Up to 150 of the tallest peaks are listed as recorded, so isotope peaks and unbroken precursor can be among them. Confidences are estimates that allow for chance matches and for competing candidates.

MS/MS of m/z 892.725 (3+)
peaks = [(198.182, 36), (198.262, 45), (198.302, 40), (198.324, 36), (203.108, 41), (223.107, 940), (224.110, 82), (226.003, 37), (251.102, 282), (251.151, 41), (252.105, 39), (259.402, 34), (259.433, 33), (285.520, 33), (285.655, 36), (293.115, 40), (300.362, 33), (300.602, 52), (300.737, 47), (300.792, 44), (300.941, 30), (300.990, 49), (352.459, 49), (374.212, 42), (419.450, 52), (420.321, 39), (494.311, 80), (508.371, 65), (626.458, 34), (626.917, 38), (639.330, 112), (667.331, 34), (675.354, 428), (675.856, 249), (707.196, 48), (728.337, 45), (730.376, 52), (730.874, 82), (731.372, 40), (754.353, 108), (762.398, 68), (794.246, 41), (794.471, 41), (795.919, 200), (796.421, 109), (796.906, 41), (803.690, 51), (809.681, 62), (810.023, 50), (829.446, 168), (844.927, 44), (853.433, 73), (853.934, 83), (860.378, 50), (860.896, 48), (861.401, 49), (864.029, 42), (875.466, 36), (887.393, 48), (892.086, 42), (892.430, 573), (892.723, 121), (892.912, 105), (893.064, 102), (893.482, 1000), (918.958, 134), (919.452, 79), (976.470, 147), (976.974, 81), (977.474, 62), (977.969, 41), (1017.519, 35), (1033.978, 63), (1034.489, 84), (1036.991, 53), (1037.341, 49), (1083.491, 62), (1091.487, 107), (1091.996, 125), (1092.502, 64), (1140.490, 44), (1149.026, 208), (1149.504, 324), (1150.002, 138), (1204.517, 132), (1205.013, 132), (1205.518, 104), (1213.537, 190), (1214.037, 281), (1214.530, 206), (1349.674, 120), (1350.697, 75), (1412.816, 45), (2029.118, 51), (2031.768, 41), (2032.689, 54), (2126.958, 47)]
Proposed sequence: SYEDDDDMDLQPNKQKDQHAGAR (0.99)
Formula: C108H166N34O44S; Theoretical neutral mass: 2675.1518 Da; Share of listed intensity explained: 55%; Backbone bonds with an ion: 12 of 22; From protein: Mini-chromosome maintenance complex-binding protein (MCMBP, Q9BTE3); Residues: 167-189; Precursor neutral mass: 2675.153 Da; Order not fixed by the main ion series: S1-Y2, L10-Q11, P12-K16, Q18-H19, A20-R23
Ions assigned: y4+ at 374.212, y6+ at 639.330, y7+ at 754.353, y12+ at 1349.674, y12++ at 675.354, y14++ at 795.919, y15++ at 853.433, y16++ at 918.958, y17++ at 976.470, y18++ at 1033.978, y19++ at 1091.487, y20++ at 1149.026, y21++ at 1213.537, b2+ at 251.102, y13-H2O++ at 730.376, y13-NH3++ at 730.874, y15-NH3++ at 844.927, y20-NH3++ at 1140.490, y21-H2O++ at 1204.517, a2+ at 223.107, p+++ at 892.723, internal-YE at 293.115, a2+ M+1 at 224.110, b2+ M+1 at 252.105, y12++ M+1 at 675.856, y13-NH3++ M+1 at 731.372, y14++ M+1 at 796.421, y15++ M+1 at 853.934, p+++ M+1 at 893.064, y16++ M+1 at 919.452, y17++ M+1 at 976.974, y17++ M+2 at 977.474, y17++ M+3 at 977.969, y18++ M+1 at 1034.489, y19++ M+1 at 1091.996, y19++ M+2 at 1092.502, y21-H2O++ M+1 at 1205.013, y21-H2O++ M+2 at 1205.518, y21++ M+1 at 1214.037, y21++ M+2 at 1214.530

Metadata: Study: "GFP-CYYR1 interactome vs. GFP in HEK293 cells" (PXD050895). Sample organism: Homo sapiens. Experimental condition: strain: HEK293; material: cell lysate; extract: GFP-Trap affinity pull-down. Cleaved with trypsin. How were the spectra acquired? On Q Exactive HF-X, using HCD.